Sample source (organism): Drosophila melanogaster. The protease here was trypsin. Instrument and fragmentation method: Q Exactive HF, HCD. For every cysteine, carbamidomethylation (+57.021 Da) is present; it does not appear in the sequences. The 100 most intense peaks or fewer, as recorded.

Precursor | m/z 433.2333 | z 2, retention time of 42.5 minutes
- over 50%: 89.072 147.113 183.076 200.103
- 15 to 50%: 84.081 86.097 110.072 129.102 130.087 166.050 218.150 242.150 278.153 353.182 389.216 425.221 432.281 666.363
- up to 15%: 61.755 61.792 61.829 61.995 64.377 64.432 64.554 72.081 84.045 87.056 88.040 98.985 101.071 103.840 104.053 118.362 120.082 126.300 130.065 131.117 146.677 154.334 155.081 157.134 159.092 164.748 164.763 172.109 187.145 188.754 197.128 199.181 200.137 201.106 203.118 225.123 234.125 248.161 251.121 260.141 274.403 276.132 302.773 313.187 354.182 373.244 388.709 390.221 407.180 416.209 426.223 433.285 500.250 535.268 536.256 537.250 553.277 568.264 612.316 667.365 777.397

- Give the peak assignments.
  y1+ +K 147.113; y2+ +M 278.153; y3+ +F 425.221; y4+ +Q 553.277; y5+ +L 666.363; b2+ +AQ 200.103; b3+ +L 313.187; y1-H2O+ 129.102; y1-NH3+ 130.087; y2-H2O+ 260.141; y4-H2O+ 535.268; y4-NH3+ 536.256; y6-NH3+ 777.397; b2-NH3+ 183.076; a2+ 172.109; int(QL) 242.150; int(QF) 276.132; int(LQF) 389.216; immonium Q-NH3 84.045; immonium K-NH3 84.081; immonium L/I 86.097; immonium Q 101.071; immonium M 104.053; immonium F 120.082; b2+ M+1 201.106; int(LQF) M+1 390.221; y3+ M+1 426.223; y5+ M+1 667.365

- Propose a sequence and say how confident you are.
  AQLQFMK
Probability: 99%

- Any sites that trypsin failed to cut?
  There are none.

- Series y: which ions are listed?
  y1, y2, y3, y4 and y5.

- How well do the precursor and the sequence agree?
  That is an error of -0.8 ppm, since the calculated m/z is 433.2337.